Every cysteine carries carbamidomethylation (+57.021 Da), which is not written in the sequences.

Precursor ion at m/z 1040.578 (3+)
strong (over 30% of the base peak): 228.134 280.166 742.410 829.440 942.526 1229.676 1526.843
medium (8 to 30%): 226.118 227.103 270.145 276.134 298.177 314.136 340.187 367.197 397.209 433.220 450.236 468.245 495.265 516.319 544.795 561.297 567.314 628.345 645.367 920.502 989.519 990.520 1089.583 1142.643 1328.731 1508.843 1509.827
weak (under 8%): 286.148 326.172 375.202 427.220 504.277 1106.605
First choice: IVFNK[+43.0058]FQSVVQFIPTVSTVLSPEIVER (prob. 35%); or other (prob. 65%)
Neutral mass: 3118.712 Da
What each peak is:
227.103  internal-PE
228.134  internal-VQ
276.134  internal-FQ
280.166  internal-PTV-H2O
286.148  y2-H2O+
298.177  internal-PTV
314.136  internal-SPE
340.187  internal-PEI
375.202  internal-VQF
427.220  internal-LSPE
433.220  internal-FNK[+43.0058]
495.265  b8-H2O++
504.277  b8++
516.319  y4+
544.795  b9-H2O++
628.345  b5-NH3+
645.367  b5+
742.410  y6+
829.440  y7+
920.502  b7+
942.526  y8+
989.519  b8-H2O+
990.520  b8-NH3+
1106.605  b9+
1142.643  y10+
1229.676  y11+
1328.731  y12+
1508.843  y14-H2O+
1509.827  y14-NH3+
1526.843  y14+

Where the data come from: Digestion: trypsin. The data were collected using HCD fragmentation.